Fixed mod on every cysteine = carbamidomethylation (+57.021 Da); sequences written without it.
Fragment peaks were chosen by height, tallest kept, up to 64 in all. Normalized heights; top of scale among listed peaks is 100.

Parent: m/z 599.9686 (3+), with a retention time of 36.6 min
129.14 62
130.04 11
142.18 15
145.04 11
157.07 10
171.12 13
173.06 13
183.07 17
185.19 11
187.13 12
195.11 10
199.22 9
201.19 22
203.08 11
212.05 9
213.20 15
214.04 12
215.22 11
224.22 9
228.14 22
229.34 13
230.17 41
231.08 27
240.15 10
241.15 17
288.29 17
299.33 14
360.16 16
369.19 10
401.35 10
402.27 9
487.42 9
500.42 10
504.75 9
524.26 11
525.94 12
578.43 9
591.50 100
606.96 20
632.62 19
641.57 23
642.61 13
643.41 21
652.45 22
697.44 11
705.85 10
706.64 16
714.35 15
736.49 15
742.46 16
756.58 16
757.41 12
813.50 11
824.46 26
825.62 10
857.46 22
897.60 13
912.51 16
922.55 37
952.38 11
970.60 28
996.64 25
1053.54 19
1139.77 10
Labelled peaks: {"288.29": "y2", "401.35": "y3", "201.19": "y3++", "500.42": "y4", "912.51": "y7", "578.43": "y9++", "606.96": "y10++", "736.49": "y13++", "129.14": "b2", "228.14": "b3", "643.41": "b8"}
Leading candidate: GAVVSTAGNEDCHVILR - 0.99
Precursor mass error: +0.0 ppm
Cleavages seen: 9 of 16
Organism: Mycolicibacterium smegmatis
Order taken from the database: G1-A2, S5-A7, N9-E10, D11-H13, L16-R17

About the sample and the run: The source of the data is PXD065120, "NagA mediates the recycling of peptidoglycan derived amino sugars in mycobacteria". This sample is of Mycolicibacterium smegmatis origin. Recorded for this sample: material: whole cells; medium: Middlebrook 7H9; time: mid-exponential phase (OD600 0.8); genotype: wild type. Digestion enzyme: trypsin. Mass spectrometer used: Orbitrap Fusion. MS2 resolution: low (0.5 m/z tolerance).